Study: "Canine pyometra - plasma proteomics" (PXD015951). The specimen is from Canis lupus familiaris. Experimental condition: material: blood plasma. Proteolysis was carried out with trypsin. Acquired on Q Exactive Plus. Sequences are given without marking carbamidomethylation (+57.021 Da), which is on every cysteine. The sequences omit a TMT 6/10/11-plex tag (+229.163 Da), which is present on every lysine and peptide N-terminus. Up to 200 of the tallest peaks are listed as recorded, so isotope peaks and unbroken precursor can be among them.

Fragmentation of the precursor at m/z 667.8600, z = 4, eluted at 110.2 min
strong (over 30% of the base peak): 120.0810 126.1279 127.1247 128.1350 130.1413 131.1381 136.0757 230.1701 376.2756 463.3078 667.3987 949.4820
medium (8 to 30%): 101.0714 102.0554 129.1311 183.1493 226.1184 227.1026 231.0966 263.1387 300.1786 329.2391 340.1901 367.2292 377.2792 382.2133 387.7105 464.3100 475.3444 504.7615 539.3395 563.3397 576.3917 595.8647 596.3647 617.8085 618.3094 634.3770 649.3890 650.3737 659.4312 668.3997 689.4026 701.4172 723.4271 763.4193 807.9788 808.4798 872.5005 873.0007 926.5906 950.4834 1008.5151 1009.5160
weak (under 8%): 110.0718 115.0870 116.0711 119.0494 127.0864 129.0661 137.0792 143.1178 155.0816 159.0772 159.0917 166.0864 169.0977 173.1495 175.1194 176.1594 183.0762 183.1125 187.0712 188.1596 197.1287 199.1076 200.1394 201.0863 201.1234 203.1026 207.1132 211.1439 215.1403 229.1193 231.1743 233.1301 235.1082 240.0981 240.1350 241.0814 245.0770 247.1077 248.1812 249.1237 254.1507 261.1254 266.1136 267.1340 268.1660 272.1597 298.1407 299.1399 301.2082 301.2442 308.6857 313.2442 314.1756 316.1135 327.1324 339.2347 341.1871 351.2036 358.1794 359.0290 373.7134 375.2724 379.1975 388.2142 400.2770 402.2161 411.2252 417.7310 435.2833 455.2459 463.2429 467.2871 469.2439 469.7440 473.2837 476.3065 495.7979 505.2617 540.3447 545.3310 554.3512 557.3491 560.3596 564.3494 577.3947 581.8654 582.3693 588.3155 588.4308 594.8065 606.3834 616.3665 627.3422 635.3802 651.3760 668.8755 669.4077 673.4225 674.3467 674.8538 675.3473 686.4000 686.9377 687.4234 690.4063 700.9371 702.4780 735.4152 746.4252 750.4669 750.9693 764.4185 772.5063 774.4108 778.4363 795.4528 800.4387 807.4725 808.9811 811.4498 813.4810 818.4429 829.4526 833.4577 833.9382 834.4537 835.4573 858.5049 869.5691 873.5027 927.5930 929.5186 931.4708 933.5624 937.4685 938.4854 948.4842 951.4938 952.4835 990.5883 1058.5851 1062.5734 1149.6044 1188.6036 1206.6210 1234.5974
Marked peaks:
376.28: y1 +K
463.31: y2 +S
576.39: y3 +L
723.43: y4 +M[Oxidation]
933.56: y6 +PL
467.29: y6++
990.59: y7 +G
495.80: y7++
329.24: b1 +V
476.31: b2 +F
563.34: b3 +S
634.38: b4 +A
763.42: b5 +E
834.45: b6 +A
949.48: b7 +D
1062.57: b8 +L
1149.60: b9 +S
1206.62: b10 +G
659.43: y4-CH4SO
869.57: y6-CH4SO
435.28: y6-CH4SO++
926.59: y7-CH4SO
545.33: b3-H2O
616.37: b4-H2O
931.47: b7-H2O
1188.60: b10-H2O
301.24: a1
606.38: a4
254.15: internal GIT-H2O
268.17: internal GPL
272.16: internal GIT
316.11: internal EAD
358.18: internal PLM[Oxidation]
102.06: immonium E
120.08: immonium F
230.17: cleaved tag
126.13: reporter
127.12: reporter
128.14: reporter
129.13: reporter
130.14: reporter
131.14: reporter
231.17: cleaved tag isotope
377.28: y1 isotope
464.31: y2 isotope
577.39: y3 isotope
635.38: b4 isotope
764.42: b5 isotope
835.46: b6 isotope
927.59: y7-CH4SO isotope
950.48: b7 isotope
951.49: b7 2nd isotope
Putative peptide: VFSAEADLSGITEEGPLM[Oxidation]LSK - 99%
Mods: oxidation on M18
Error: +1.0 ppm
Share of listed intensity explained: 46%
Cleavages seen: 16 of 20
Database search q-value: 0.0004
Precursor neutral mass: 2667.411 Da